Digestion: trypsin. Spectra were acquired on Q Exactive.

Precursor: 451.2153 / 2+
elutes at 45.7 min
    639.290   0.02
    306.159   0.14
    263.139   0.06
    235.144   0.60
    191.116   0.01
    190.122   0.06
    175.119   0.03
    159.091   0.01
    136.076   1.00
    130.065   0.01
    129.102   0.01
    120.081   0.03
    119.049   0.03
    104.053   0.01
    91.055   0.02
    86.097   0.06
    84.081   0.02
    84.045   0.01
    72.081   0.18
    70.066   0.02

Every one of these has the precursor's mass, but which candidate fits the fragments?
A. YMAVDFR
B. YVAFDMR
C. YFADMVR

B (YVAFDMR). Matching b and y ions: 1 for A, 4 for B and 1 for C.

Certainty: 95%
Fragment assignments:
- Imm-V, 72.08
- Imm-M, 104.05
- Imm-F, 120.08
- Imm-Y, 136.08
- y1+, 175.12
- a2+, 235.14
- b2+, 263.14
- y2+, 306.16
- y5+, 639.29